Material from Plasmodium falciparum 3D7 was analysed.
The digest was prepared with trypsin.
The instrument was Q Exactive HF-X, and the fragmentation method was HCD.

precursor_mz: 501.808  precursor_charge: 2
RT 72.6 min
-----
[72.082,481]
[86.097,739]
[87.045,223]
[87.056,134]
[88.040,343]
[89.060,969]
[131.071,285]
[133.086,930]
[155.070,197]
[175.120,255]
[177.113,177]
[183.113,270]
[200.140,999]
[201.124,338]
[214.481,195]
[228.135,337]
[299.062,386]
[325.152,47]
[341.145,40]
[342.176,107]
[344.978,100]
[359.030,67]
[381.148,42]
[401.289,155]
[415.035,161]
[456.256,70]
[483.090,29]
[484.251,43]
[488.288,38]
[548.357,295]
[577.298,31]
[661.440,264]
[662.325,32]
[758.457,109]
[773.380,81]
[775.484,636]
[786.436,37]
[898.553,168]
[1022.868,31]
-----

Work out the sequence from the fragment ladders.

The 2+ precursor at m/z 501.808 corresponds to a neutral mass of 1001.601 Da.

Starting from water plus a proton (19.018), the y series reads from the C-terminus:
y1 175.120: +156.102 = R
y3 401.289: +226.169 = perhaps L/I + L/I
y4 548.357: +147.068 = F
y5 661.440: +113.083 = L/I
y6 775.484: +114.044 = N
What is left from the last y ion to MH+: 227.12 = a gap (could be A + R, or L/I + N, or Q + V, in either order)

The b series is read from the N-terminus and starts from a proton (1.007):
b2 228.135: +227.128 = a gap (could be A + R, or L/I + N, or Q + V, in either order)
b3 342.176: +114.041 = N

What the steps support is {227.128}NLF{226.169}R; they leave the rest open. Mass does not tell L from I, so L stands for either.

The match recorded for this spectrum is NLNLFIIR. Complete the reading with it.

- NL: calculated 227.127, observed 227.128
- II: calculated 226.168, observed 226.169
Total: 1001.602 Da calculated, 1001.601 Da from the precursor.

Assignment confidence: 99%
Marked peaks: 86.097: imm L/I, 87.056: a1, 175.120: y1, 200.140: a2, 228.135: b2, 325.152: b3-NH3, 342.176: b3, 401.289: y3, 488.288: internal LNLF, 548.357: y4, 661.440: y5, 758.457: y6-NH3, 775.484: y6